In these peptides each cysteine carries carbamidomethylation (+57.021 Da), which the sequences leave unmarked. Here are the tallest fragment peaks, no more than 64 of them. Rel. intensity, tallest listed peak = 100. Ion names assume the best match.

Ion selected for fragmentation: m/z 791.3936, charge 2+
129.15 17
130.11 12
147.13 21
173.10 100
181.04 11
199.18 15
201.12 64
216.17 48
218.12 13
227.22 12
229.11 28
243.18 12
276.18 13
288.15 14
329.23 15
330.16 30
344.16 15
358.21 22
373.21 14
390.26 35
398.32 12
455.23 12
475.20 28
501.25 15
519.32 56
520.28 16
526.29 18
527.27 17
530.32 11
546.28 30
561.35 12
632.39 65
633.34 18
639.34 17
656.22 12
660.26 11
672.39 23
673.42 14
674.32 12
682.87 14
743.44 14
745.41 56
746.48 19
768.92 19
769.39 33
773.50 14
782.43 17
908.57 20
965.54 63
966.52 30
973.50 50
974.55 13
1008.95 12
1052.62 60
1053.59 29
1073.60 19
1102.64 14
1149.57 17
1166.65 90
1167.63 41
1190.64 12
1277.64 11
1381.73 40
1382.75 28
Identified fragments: 147.13 = y1 +K, 276.18 = y2 +E, 390.26 = y3 +N, 519.32 = y4 +E, 632.39 = y5 +I, 745.41 = y6 +I, 908.57 = y7 +Y, 965.54 = y8 +G, 1052.62 = y9 +S, 1166.65 = y10 +N, 1381.73 = y12 +SQ, 201.12 = b2 +SI, 288.15 = b3 +S, 530.32 = b5 +QN, 129.15 = y1-H2O, 373.21 = y3-NH3, 501.25 = y4-H2O, 1149.57 = y10-NH3, 1277.64 = y11-NH3, 398.32 = b4-H2O, 173.10 = a2, 782.43 = prec-H2O++, 520.28 = y4 iso1, 633.34 = y5 iso1, 746.48 = y6 iso1, 966.52 = y8 iso1, 1053.59 = y9 iso1, 1167.63 = y10 iso1, 1382.75 = y12 iso1
Candidate: SISQNSGYIIENEK, secure
PTMs: none; Formula: C67H108N18O26; Monoisotopic mass: 1580.7682 Da; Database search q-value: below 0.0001; Organism: Nitrosopumilus maritimus

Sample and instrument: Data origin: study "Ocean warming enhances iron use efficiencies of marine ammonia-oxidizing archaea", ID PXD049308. This one is from Nitrosopumilus maritimus SCM1. The sample: strain: SCM1; material: whole cells; medium: trace metal clean medium with 1 mM ammonia. The protease used was trypsin. The instrument in this experiment was Orbitrap Fusion. Expect fragment mass errors of up to 0.5 m/z.